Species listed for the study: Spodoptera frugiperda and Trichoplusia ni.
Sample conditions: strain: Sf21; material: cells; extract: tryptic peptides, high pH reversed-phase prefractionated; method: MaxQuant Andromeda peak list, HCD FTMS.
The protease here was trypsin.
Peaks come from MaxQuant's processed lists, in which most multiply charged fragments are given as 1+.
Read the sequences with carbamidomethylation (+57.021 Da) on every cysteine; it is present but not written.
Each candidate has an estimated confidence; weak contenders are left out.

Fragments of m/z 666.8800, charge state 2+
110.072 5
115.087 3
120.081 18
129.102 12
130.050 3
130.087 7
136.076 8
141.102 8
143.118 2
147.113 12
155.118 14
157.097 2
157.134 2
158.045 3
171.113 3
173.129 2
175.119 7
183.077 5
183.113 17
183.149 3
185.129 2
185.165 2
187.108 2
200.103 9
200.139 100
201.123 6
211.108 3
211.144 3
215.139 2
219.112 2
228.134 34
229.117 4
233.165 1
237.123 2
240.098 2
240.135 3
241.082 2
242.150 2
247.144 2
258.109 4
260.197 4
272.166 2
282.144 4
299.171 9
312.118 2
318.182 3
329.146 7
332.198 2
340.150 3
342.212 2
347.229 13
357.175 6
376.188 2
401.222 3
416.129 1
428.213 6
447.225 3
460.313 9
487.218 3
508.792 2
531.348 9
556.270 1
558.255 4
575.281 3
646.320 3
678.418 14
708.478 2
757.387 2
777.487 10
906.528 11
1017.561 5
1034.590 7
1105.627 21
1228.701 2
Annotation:
y1 147.113
y2 260.197
y3 347.229
y4 460.313
y5 531.348
y6 678.418
y7 777.487
y8 906.528
y9 1034.590
y10 1105.627
b2 228.134
b3 299.171
b5 556.270
y1-H2O 129.102
y1-NH3 130.087
y9-NH3 1017.561
y9-H2O++ 508.792
b2-NH3 211.108
b3-NH3 282.144
a2 200.139
int IA-CO 157.134
int LS-CO 173.129
int LS-H2O 183.113
int IA 185.129
int AQ 200.103
int LS 201.123
int FA 219.112
int EV 229.117
int QE-H2O 240.098
int VF 247.144
int QE 258.109
int VFA 318.182
int AQE 329.146
int FAL 332.198
int QEV 357.175
int EVF 376.188
int AQEV 428.213
int EVFA 447.225
imm(F) 120.081
Candidate sequences:
* NIAQEVFALSLK, 99%
Mods: none
Chemical formula: C61H101N15O18
Theoretical neutral mass: 1331.7449 Da
Precursor error: +0.4 ppm
Neutral mass: 1331.745 Da
Order not shown by the fragments: N1-I2